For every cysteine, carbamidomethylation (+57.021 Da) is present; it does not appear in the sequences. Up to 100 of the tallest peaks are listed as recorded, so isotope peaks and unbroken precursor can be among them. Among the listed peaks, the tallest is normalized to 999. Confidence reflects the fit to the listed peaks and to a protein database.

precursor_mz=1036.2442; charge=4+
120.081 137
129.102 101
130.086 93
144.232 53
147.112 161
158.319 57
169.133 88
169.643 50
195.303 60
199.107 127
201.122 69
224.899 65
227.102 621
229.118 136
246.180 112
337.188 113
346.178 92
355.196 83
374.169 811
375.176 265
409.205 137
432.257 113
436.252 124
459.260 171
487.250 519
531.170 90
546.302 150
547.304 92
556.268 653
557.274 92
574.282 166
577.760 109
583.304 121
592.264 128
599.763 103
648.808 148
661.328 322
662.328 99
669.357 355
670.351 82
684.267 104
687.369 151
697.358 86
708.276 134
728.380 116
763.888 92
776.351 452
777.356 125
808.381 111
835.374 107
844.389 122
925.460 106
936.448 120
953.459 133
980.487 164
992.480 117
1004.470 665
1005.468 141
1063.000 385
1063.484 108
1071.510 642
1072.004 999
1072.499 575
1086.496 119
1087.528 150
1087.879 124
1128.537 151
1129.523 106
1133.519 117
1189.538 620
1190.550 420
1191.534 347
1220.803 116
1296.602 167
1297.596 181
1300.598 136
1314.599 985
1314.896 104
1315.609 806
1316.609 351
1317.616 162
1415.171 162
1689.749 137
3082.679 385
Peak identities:
imm. F 120.081
y1-18 129.102
y1-17 130.086
y1 147.112
int. PE-28 199.107
a2 201.122
int. PE 227.102
b2 229.118
y2 246.180
int. PVGT 355.196
int. PEF 374.169
int. PEF M+1 375.176
y3 432.257
int. PEFI 487.250
y4 546.302
y4 M+1 547.304
int. PEFIS 574.282
int. PVGTVE 583.304
b11-17(2+) 599.763
b12-18(2+) 648.808
y5 661.328
y5 M+1 662.328
int. PEFISL 687.369
y6 776.351
y6 M+1 777.356
b15-18(2+) 835.374
b15(2+) 844.389
b18-17(2+) 992.480
y8 1004.470
y8 M+1 1005.468
y19-17(2+) 1063.000
y19(2+) 1071.510
y19(2+) M+1 1072.004
y19(2+) M+2 1072.499
b10 1128.537
y10 1189.538
y10 M+1 1190.550
b12-18 1296.602
b12-17 1297.596
y11-17 1300.598
b12 1314.599
b12 M+1 1315.609
b12 M+2 1316.609
b12 M+3 1317.616
Proposed peptide: DLDQDGDKQLSVPEFISLPVGTVENQQGQDIDDNWVK (confidence 0.90)
PTMs: none; Elemental formula: C179H277N47O66; Mass error: -6.9 ppm; Bonds covered: 13 of 36; From protein: 45 kDa calcium-binding protein (SDF4, Q9BRK5); Protein positions: 244-280; Taxon: Homo sapiens; Observed mass: 4140.948 Da

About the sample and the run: Organism(s): Homo sapiens. Proteins were digested with trypsin. The fragmentation method was HCD.